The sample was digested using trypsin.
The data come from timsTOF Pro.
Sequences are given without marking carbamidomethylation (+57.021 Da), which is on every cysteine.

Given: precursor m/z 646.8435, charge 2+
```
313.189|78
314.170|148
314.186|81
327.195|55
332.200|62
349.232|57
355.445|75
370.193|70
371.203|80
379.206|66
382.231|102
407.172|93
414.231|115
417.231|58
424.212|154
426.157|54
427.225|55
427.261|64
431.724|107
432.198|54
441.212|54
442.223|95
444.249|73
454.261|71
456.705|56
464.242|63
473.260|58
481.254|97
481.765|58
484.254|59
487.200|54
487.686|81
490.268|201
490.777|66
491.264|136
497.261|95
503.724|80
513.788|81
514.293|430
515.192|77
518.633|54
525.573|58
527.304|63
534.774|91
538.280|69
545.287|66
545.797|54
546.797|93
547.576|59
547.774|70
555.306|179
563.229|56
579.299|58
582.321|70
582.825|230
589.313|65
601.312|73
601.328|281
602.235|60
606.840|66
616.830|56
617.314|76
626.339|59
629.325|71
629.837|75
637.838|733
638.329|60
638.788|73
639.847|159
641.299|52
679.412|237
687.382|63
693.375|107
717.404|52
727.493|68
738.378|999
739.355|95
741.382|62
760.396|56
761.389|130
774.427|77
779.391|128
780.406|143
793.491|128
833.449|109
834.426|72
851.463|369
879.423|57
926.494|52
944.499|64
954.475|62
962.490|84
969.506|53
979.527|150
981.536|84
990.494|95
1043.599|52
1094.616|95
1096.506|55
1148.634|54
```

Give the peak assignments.
mz,ion
314.170,b3
379.206,int(QLH)
414.231,a4
417.231,y7-H2O^2
424.212,b4-H2O
442.223,b4
481.254,y8-H2O^2
490.268,y8^2
497.261,y4-NH3
514.293,y4
538.280,b5-NH3
546.797,y9^2
555.306,b5
582.321,y10^2
601.328,y5
637.838,precursor-H2O^2
638.329,precursor-NH3^2
738.378,y6
761.389,b7-H2O
779.391,b7
833.449,y7-H2O
834.426,y7-NH3
851.463,y7
962.490,y8-NH3
979.527,y8

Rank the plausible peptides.
EALQLHSPIER (confident)

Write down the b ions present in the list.
b3, b4, b5 and b7.